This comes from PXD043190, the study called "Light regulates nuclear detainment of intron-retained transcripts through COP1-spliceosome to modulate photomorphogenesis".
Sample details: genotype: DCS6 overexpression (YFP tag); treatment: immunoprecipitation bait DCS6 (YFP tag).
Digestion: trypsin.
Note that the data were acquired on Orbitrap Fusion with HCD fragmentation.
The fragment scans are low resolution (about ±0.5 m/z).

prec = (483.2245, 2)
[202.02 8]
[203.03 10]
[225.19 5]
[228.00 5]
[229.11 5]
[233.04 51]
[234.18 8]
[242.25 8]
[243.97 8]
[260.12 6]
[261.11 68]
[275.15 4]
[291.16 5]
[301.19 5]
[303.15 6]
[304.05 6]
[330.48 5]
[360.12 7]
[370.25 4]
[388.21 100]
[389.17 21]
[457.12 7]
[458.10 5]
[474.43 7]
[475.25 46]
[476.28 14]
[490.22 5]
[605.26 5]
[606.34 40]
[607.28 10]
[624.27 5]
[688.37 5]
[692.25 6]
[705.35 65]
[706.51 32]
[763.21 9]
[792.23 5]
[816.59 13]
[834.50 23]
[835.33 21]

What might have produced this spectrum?
1. MEVMSPGSK [99%]

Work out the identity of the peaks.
[(233.04, "a2"), (234.18, "y2"), (261.11, "b2"), (291.16, "y3"), (360.12, "b3"), (370.25, "y4-18"), (388.21, "y4"), (389.17, "y4 isotope"), (475.25, "y5"), (476.28, "y5 isotope"), (606.34, "y6"), (607.28, "y6 isotope"), (688.37, "y7-17"), (705.35, "y7"), (706.51, "y7 isotope"), (834.50, "y8")]

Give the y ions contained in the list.
y2, y3, y4, y5, y6, y7 and y8.

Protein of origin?
Transcription initiation factor TFIID subunit 1 (TAF1, Q8LRK9), residues 890 to 898 (other genes whose proteins hold it: 3).